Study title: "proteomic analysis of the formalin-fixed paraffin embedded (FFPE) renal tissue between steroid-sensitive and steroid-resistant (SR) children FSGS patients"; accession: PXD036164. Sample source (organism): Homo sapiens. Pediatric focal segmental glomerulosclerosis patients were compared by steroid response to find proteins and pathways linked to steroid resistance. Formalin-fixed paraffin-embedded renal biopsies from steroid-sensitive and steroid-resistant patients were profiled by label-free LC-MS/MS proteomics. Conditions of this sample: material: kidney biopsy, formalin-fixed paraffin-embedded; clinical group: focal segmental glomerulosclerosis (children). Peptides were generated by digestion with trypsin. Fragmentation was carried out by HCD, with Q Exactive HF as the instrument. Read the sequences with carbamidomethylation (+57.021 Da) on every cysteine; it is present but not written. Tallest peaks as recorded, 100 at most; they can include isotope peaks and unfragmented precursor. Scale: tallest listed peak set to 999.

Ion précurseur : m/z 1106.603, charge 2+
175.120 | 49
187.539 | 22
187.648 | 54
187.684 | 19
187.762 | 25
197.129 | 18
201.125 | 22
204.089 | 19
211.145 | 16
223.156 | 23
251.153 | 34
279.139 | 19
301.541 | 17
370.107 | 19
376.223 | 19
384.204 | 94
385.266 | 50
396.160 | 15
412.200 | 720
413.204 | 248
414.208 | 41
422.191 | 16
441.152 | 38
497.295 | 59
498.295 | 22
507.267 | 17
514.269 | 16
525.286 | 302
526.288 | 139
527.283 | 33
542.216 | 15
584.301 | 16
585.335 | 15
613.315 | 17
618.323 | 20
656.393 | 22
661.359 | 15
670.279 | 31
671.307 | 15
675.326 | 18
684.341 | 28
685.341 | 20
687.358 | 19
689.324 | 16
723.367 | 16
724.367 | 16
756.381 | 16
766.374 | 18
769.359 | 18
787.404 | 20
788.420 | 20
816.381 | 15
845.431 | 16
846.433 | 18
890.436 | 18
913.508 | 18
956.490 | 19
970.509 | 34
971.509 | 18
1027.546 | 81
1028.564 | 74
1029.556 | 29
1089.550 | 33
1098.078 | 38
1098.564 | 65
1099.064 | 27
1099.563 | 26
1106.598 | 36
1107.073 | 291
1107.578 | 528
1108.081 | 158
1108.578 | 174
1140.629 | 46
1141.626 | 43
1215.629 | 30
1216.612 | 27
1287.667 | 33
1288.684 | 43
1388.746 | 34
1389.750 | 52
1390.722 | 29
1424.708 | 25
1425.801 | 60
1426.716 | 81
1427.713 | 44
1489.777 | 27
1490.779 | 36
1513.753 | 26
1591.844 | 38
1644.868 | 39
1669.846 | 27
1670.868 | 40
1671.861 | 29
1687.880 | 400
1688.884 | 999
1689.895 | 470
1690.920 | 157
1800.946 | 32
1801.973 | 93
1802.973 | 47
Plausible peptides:
* (+27.99)-VFHLPTTTFIGGQESALPLR 35%
* anything else 65%
Observed mass: 2211.191 Da
Matched peaks: 175.120 -> y1; 384.204 -> a3; 412.200 -> b3; 413.204 -> b3 isotope; 414.208 -> b3 2nd isotope; 507.267 -> b4-H2O; 514.269 -> y10(2+); 525.286 -> b4; 526.288 -> b4 isotope; 584.301 -> b10-H2O(2+); 723.367 -> b6; 787.404 -> y15-NH3(2+); 913.508 -> y8; 1027.546 -> y10; 1098.078 -> precursor-NH3(2+); 1140.629 -> y11; 1141.626 -> y11 isotope; 1388.746 -> y13; 1389.750 -> y13 isotope; 1489.777 -> y14; 1490.779 -> y14 isotope; 1670.868 -> y16-NH3; 1671.861 -> y16-NH3 isotope; 1687.880 -> y16; 1800.946 -> y17